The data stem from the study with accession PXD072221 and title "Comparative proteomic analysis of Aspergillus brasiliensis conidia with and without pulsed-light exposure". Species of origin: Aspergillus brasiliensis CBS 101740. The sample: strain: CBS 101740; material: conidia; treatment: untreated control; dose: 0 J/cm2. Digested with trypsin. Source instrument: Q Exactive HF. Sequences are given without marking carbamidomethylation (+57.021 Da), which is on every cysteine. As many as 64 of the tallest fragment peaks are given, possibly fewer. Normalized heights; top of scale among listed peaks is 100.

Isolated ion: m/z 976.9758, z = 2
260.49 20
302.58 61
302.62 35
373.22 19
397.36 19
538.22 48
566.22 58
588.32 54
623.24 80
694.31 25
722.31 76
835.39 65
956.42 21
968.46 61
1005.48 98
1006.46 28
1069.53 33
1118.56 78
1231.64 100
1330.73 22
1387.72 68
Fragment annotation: 588.32 = y4; 1005.48 = y8; 1118.56 = y9; 1231.64 = y10; 1387.72 = y12; 566.22 = b5; 623.24 = b6; 722.31 = b7; 835.39 = b8; 538.22 = a5; 694.31 = a7; 968.46 = precursor-NH3^2
Peptide matches:
1. (pyro)-QTTDHGVLISNTDNWLR, probability 0.90
Theoretical neutral mass: 1951.9388 Da
Intensity explained: 76%
Bonds covered: 6 of 16
From protein: Catalase (ASPBRDRAFT_130627, A0A1L9UD77)
Taxon: Aspergillus brasiliensis